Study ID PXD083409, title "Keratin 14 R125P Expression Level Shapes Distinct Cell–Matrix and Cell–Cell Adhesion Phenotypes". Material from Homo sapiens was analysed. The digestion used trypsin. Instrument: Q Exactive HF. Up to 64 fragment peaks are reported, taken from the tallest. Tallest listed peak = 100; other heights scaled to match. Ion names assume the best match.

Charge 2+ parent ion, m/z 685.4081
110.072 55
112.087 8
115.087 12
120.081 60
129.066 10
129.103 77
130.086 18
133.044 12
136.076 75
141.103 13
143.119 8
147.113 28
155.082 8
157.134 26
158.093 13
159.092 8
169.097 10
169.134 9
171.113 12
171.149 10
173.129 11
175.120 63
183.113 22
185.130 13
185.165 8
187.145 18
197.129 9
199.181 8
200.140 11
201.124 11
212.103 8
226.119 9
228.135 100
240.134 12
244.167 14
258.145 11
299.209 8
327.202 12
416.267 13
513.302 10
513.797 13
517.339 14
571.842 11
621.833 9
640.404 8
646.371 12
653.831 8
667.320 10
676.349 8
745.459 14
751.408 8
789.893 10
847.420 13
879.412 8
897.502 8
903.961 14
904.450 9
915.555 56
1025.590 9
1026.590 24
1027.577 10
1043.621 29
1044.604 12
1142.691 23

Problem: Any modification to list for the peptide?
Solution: No, there is none to report.

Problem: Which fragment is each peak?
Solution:
- y1 +K, 147.113
- y4 +KLE, 517.339
- y5 +E, 646.371
- y6 +V, 745.459
- y8 +GL, 915.555
- y9 +Q, 1043.621
- y10 +V, 1142.691
- y10++, 571.842
- b2 +GA, 129.066
- b3 +V, 228.135
- b4 +V, 327.202
- y1-H2O, 129.103
- y1-NH3, 130.086
- y2-H2O, 258.145
- y9-H2O, 1025.590
- y9-NH3, 1026.590
- y9-H2O++, 513.302
- y9-NH3++, 513.797
- a3, 200.140
- a4, 299.209

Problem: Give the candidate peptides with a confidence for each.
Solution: GAVVQGLVEKLEK (99%)

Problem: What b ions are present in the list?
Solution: b2, b3 and b4.

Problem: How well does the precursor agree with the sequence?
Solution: A theoretical m/z of 685.4061 puts the error at +2.9 ppm.

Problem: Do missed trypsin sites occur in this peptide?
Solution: The enzyme failed to cut after K10, giving a count of 1.